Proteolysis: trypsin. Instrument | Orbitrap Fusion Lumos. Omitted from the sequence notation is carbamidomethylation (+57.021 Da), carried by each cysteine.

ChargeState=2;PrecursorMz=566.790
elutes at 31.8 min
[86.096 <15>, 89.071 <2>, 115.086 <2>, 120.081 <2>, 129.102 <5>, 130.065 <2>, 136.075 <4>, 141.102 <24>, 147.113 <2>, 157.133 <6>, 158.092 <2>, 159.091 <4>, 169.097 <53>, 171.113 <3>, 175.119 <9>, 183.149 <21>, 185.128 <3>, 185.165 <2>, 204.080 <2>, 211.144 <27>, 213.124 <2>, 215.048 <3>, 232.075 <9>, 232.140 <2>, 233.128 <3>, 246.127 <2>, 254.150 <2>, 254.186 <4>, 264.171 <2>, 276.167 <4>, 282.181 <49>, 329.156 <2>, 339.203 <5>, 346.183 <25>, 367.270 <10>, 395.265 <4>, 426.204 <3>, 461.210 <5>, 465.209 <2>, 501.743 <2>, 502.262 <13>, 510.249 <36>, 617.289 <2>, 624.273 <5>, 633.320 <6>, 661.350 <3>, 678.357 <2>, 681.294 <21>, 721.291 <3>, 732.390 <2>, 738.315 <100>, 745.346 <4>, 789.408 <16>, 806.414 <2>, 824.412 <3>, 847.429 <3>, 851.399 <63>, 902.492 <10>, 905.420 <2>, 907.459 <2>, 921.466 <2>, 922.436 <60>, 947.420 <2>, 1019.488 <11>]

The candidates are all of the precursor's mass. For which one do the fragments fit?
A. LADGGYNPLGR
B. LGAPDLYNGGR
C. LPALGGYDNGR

Answer: C (LPALGGYDNGR).

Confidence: 99%
Identified fragments:
86.096,imm(L/I)
136.075,imm(Y)
141.102,PA-CO internal
157.133,AL-CO internal
158.092,y1-NH3+
169.097,PA internal
171.113,LG internal
175.119,y1+
183.149,a2+
185.128,AL internal
211.144,b2+
232.140,y2+
254.186,a3+
264.171,b3-H2O+
282.181,b3+
329.156,y3-NH3+
339.203,PALG internal
346.183,y3+
367.270,a4+
395.265,b4+
426.204,y8++
461.210,y4+
510.249,y10++
624.273,y5+
681.294,y6+
721.291,y7-NH3+
738.315,y7+
851.399,y8+
922.436,y9+
1019.488,y10+